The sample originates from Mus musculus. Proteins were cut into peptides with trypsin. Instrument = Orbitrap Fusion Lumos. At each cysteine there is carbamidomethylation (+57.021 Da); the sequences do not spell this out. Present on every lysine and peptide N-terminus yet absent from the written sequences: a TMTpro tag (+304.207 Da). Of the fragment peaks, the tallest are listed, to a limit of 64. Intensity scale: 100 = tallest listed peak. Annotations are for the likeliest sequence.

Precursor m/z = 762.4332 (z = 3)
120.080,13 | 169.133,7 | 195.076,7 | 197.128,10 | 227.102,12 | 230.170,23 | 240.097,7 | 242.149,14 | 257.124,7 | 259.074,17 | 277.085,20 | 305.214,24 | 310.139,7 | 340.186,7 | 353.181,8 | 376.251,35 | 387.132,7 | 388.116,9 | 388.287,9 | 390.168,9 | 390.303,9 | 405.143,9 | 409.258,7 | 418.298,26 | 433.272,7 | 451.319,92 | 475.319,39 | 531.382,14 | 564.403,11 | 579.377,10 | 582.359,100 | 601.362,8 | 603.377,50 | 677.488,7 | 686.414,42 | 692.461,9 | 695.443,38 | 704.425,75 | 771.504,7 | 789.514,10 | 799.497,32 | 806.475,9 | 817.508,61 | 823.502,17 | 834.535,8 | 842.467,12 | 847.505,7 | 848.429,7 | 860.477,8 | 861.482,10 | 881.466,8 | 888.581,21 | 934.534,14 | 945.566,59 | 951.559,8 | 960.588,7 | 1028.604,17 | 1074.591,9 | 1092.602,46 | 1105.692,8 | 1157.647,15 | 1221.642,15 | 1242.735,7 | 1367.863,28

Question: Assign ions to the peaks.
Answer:
582.359	y2
451.319	y1
704.425	b4
817.508	b5
945.566	b6
603.377	b3
1092.602	b7
686.414	b4-H2O
475.319	b2
695.443	y3
376.251	b1
799.497	b5-H2O
305.214	cleaved tag
277.085	internal M(ox)E
259.074	internal M(ox)E-H2O
823.502	y4
1028.604	b7-CH4SO
1157.647	b8-CH4SO
1221.642	b8
934.534	y5-NH3
242.149	internal LQ
789.514	a5
1074.591	b7-H2O
405.143	internal QM(ox)E
806.475	y4-NH3
390.168	internal M(ox)EL
951.559	y5
387.132	internal QM(ox)E-H2O
257.124	internal QQ

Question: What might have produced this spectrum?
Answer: AVQTLQM(ox)ELQQIMK [confident]